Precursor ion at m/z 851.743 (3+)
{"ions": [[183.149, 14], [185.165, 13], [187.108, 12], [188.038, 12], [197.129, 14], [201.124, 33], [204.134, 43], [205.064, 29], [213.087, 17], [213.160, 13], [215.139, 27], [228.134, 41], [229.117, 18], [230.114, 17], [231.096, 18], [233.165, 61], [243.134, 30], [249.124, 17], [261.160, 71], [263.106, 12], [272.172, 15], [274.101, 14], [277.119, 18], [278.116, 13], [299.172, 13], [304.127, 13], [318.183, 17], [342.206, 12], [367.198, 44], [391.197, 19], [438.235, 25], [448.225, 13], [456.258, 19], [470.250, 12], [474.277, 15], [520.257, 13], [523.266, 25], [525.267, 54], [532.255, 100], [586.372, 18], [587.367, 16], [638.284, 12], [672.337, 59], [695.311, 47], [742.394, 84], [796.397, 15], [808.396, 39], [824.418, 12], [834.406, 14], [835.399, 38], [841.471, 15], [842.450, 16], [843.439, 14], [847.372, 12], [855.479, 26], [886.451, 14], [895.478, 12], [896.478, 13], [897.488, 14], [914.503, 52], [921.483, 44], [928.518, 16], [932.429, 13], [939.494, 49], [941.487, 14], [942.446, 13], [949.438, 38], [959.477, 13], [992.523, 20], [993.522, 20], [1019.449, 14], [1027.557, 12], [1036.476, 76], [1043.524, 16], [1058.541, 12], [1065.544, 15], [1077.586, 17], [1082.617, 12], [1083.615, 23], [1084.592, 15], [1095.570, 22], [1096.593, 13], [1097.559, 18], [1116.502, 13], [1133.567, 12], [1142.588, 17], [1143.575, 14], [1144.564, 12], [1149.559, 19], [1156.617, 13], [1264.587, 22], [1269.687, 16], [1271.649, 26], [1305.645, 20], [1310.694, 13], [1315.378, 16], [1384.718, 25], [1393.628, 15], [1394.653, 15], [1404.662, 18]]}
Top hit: IFVGGIANGTTEEDLSNYFSAYGK
How sure: confident, 99%
Mods: none; Formula: C115H169N27O39; Intensity explained: 31%; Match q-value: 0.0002; Order taken from the database: I1-F2, V3-E12, G23-K24
What each peak is:
y9 1036.48
b2 261.16
a2 233.17
y6 672.34
y5 525.27
y3 367.20
y2 204.13
internal GGI 228.13
y7 835.40
y8 949.44
y4 438.24
y11 1264.59
b5-H2O 456.26
y10 1149.56
b14 1404.66
b12-H2O 1142.59
y12 1393.63
y9-NH3 1019.45
b12-NH3 1143.58
internal IAN 299.17
y2-NH3 187.11

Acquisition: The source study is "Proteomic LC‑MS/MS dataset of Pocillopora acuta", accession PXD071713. The sample originates from Pocillopora acuta. Recorded for this sample: material: whole larvae (pool of 10); time: stage 4 settler. Cleavage enzyme: trypsin. Acquisition: HCD on Q Exactive HF.